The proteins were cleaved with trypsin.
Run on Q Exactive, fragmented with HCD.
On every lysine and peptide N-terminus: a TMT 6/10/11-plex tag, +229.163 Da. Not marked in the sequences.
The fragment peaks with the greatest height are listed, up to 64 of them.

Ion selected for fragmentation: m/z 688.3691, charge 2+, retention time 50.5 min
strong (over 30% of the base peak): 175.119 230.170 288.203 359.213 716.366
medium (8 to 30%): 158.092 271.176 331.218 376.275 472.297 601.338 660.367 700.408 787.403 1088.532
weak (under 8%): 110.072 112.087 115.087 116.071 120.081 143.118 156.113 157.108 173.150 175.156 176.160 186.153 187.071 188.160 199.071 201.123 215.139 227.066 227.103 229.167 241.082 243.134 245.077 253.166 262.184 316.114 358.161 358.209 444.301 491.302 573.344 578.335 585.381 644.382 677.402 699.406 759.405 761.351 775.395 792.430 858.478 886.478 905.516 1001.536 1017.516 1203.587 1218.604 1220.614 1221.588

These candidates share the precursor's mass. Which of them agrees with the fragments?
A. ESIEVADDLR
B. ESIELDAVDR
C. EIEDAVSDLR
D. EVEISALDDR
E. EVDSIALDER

C. For the b and y ions, the match counts are 6 for A, 3 for B, 12 for C, 5 for D and 3 for E.

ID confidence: 0.99
Ion assignments: 288.203 [y2], 230.170 [cleaved tag], 359.213 [b1], 175.119 [y1], 716.366 [b4], 331.218 [a1], 472.297 [b2], 787.403 [b5], 271.176 [y2-17], 660.367 [y6], 158.092 [y1-17], 1088.532 [b8], 601.338 [b3], 444.301 [a2], 775.395 [y7], 358.161 [int IED], 1017.516 [y9], 886.478 [b6], 112.087 [R-17 immonium], 243.134 [int IE], 245.077 [int ED], 227.066 [int ED-18], 187.071 [int DA], 157.108 [y1-18], 573.344 [a3], 316.114 [int EDA], 759.405 [a5], 858.478 [a6], 215.139 [int IE-28]
Another precursor seems to contribute: EIIDVSDK (2+, m/z 688.91): 376.275 [y1], 491.302 [y2], 578.335 [y3], 585.381 [b3], 677.402 [y4], 700.408 [b4], 792.430 [y5], 905.516 [y6], 1001.536 [b7]